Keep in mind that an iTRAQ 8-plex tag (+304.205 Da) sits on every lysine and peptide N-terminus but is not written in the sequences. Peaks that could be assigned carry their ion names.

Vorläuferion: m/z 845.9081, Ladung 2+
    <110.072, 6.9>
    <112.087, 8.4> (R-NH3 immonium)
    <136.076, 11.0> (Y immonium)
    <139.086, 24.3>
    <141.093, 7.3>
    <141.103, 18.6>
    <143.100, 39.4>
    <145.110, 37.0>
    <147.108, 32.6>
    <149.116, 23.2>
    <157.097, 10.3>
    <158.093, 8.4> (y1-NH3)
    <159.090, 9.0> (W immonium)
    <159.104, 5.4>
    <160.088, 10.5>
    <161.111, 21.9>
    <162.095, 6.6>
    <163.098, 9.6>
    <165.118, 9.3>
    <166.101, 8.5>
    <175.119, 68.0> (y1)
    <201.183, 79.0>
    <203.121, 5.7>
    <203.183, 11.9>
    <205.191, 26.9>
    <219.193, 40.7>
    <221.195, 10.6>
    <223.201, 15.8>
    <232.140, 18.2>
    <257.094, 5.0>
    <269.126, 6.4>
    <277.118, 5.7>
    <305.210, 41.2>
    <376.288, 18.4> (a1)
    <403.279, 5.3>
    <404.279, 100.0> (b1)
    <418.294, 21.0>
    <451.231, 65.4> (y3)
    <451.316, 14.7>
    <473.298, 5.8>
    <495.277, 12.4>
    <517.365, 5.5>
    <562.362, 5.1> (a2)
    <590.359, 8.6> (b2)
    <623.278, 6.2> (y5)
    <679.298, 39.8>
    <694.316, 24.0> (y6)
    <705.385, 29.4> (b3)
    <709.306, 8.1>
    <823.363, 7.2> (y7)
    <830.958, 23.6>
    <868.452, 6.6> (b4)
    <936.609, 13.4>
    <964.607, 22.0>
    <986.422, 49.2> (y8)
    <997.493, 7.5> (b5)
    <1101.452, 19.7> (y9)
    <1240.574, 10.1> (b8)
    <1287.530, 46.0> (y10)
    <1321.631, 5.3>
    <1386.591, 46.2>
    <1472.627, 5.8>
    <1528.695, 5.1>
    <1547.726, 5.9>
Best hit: VWDYEAGDFER (good, 90%)
Mods: only the fixed ones
Molecular formula: C70[13C]7H107N18[15N]O24
Calculated mass: 1689.7942 Da
Bonds covered: 8 of 10
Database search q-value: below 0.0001
Measured neutral mass: 1689.802 Da

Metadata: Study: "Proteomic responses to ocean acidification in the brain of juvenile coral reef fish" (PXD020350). Sample species: Acanthochromis polyacanthus. The study examines how elevated CO2 (short-term, long-term developmental and inter-generational exposure) affects the brain proteome of 5-week-old juvenile spiny damselfish whose parents were either behaviourally sensitive or tolerant to elevated CO2. Pools of three brains per treatment and parental phenotype were labelled with iTRAQ 8-plex, giving two experiments (two family lines) each mixing four CO2 treatments for two parental phenotypes. Sample details: material: whole brain; time: juvenile, 5 weeks old; extract: protein, tryptic peptides, SCX fractionated; mixed channels: control and elevated CO2 (short-term, long-term, inter-generational) for sensitive and tolerant parental phenotypes. Proteolysis: trypsin. Acquisition was done on Q Exactive HF.